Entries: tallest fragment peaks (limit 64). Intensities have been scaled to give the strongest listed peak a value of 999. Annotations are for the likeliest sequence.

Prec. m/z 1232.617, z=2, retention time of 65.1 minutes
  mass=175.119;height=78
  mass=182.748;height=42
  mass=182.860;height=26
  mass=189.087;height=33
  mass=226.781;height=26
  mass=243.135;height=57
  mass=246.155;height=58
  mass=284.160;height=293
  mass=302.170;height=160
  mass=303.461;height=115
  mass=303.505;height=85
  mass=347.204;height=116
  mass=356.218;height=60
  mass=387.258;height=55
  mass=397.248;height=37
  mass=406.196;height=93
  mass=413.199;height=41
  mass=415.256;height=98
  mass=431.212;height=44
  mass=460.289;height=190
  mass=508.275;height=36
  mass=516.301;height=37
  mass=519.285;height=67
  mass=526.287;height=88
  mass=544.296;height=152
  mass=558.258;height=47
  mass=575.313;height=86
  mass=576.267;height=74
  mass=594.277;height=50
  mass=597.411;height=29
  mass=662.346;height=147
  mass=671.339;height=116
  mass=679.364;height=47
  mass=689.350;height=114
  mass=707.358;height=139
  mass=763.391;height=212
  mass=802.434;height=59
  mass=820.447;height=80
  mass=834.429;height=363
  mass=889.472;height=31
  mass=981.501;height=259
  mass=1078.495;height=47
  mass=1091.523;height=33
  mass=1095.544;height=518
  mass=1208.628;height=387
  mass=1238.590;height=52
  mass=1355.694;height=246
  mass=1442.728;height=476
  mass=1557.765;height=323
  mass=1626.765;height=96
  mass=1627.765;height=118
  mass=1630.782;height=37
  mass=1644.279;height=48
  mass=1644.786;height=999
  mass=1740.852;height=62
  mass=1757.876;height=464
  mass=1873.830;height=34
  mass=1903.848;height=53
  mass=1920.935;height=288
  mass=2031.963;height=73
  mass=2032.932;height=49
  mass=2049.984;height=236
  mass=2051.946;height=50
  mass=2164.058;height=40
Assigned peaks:
175.119: y1
246.155: y2
347.204: y3
460.289: y4
575.313: y5
662.346: y6
763.391: y7
834.429: y8
981.501: y9
1095.544: y10
1208.628: y11
1355.694: y12
1442.728: y13
1557.765: y14
1644.786: y15
1757.876: y16
1920.935: y17
2049.984: y18
189.087: b2
302.170: b3
415.256: b4
544.296: b5
707.358: b6
820.447: b7
1630.782: b14
1626.765: y15-H2O
1627.765: y15-NH3
1740.852: y16-NH3
2031.963: y18-H2O
2032.932: y18-NH3
284.160: b3-H2O
397.248: b4-H2O
526.287: b5-H2O
689.350: b6-H2O
802.434: b7-H2O
889.472: b8-H2O
1091.523: b10-H2O
1238.590: b11-H2O
387.258: a4
516.301: a5
679.364: a6
243.135: int IE
356.218: int IIE
406.196: int IEY
519.285: int IIEY
Peptide call: STIIEYLSDSFLNFATSDITAR
Confidence: firm
Elemental formula: C110H170N26O38
Calculated monoisotopic mass: 2463.2169 Da
Explained intensity: 88%
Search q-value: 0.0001
Neutral mass: 2463.219 Da
Residues whose order the peaks leave open: S1-T2

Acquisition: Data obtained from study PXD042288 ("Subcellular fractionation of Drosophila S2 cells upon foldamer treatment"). The sample derives from Drosophila melanogaster. The study examines how synthetic foldamers that mimic double-stranded DNA affect the chromatin-bound proteome, with a focus on interference with the origin recognition complex. Drosophila cells were grown with 10 µM foldamer or without foldamer for 48 h, then separated into subcellular fractions for proteomic comparison. Sample conditions: material: cultured cells; medium: Schneider's Drosophila medium; time: 48 h. Protein digestion was performed with trypsin. Tandem mass spectra were obtained on Q Exactive HF by means of HCD fragmentation.